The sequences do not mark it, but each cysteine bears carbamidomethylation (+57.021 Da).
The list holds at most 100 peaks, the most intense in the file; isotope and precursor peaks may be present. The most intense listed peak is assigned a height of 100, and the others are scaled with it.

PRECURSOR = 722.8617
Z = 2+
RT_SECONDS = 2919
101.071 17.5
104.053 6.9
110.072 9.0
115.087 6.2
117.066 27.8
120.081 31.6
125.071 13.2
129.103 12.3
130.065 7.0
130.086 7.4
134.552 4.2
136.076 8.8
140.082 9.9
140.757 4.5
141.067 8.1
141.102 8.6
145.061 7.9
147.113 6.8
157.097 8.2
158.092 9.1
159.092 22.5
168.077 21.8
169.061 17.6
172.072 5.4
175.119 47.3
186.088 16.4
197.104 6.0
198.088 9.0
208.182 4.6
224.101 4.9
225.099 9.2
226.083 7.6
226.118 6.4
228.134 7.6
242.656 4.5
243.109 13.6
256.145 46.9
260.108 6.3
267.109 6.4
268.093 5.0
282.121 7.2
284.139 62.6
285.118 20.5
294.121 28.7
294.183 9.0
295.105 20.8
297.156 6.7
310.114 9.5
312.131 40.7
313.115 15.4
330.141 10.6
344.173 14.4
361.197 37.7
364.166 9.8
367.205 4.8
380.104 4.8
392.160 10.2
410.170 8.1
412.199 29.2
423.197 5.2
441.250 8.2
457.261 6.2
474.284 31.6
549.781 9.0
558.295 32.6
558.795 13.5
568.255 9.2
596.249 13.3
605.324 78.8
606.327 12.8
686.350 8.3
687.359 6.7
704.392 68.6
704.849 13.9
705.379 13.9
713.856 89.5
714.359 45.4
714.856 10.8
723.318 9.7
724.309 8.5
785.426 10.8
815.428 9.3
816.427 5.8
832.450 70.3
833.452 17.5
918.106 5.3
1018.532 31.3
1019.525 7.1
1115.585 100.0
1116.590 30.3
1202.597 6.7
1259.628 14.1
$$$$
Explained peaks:
175.119,y1
361.197,y2
474.284,y3
605.324,y4
704.392,y5
832.450,y6
1018.532,y7
1115.585,y8
558.295,y8++
1259.628,y10
186.088,b2
243.109,b3
330.141,b4
344.173,y2-NH3
457.261,y3-NH3
815.428,y6-NH3
549.781,y8-NH3++
168.077,b2-H2O
169.061,b2-NH3
225.099,b3-H2O
226.083,b3-NH3
312.131,b4-H2O
313.115,b4-NH3
410.170,b5-NH3
596.249,b6-NH3
101.071,a1
158.092,a2
713.856,precursor-H2O++
117.066,GS-CO internal
145.061,GS internal
228.134,QV internal
256.145,PW-CO internal
284.139,PW internal
412.199,PWQ internal
104.053,M immonium
159.092,W immonium
558.795,y8++ M+1
606.327,y4 M+1
714.359,precursor-H2O++ M+1
714.856,precursor-H2O++ M+2
816.427,y6-NH3 M+1
833.452,y6 M+1
1116.590,y8 M+1
Sequence: QGGSPWQVMIWR - weak or QGGSPWQVMLWR - weak
Further peaks fit a co-eluting peptide: GDHLWNGFTGPAQVSSAFFK (3+, m/z 722.68): y1 147.113, y2 294.183, b3 310.114, b4 423.197, y3 441.250, y6 686.350, b6 723.318

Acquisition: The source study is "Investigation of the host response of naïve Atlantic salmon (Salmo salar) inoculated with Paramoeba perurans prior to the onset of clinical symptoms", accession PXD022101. Species of origin: Salmo salar. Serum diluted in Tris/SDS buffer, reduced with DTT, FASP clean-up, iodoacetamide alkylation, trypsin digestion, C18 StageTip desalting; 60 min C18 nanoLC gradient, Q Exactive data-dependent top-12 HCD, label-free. Conditions of this sample: material: blood serum. Digestion protease: trypsin. Peptides were fragmented with HCD and the spectra were recorded on Q Exactive.